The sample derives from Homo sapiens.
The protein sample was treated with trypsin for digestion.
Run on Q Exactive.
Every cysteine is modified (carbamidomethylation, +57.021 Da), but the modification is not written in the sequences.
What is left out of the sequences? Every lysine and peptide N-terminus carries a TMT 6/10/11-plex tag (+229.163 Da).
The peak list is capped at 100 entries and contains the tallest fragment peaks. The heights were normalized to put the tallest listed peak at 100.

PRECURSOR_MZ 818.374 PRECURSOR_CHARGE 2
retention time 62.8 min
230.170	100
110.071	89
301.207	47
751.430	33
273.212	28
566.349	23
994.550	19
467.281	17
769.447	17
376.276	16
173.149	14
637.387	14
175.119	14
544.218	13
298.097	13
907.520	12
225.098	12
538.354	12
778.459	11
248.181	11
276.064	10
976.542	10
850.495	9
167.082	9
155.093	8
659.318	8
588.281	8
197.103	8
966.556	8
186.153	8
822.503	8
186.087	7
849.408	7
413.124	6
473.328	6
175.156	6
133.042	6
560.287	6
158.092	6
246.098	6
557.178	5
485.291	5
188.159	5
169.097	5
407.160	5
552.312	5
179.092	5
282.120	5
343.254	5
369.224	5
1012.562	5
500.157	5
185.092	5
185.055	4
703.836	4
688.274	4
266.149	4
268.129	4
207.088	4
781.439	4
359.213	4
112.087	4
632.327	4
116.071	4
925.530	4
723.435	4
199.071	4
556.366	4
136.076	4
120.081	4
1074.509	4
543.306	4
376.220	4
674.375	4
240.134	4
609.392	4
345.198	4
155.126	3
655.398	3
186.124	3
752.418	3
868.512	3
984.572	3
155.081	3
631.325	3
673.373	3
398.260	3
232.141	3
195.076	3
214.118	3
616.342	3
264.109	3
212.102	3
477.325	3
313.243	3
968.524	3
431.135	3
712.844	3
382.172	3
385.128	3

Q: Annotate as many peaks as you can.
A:
407.160 y3
544.218 y4
688.274 y6
301.207 b1
398.260 b2
849.408 b6
467.281 b3-H3PO4
566.349 b4-H3PO4
637.387 b5-H3PO4
751.430 b6-H3PO4
850.495 b7-H3PO4
907.520 b8-H3PO4
994.550 b9-H3PO4
1074.509 b9-H2O
703.836 b12-H3PO4(2+)
273.212 a1
264.109 int. GSH-H2O
282.120 int. GSH
385.128 int. SHC
413.124 int. HCD
500.157 int. SHCD
110.071 Imm-H
133.042 Imm-C(cam)
230.170 intact tag

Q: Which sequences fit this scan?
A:
1. APS[Phospho]VANVGSHCDL (0.99)

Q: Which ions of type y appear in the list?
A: y3, y4 and y6.

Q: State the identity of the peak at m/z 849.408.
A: The peak at m/z 849.408 is assigned to b6, which represents the first 6 residues (APSVAN), charge 1+.

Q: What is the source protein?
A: Filamin-A (FLNA, P21333), residues 2150 to 2162.

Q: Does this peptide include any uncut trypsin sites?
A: Zero missed sites.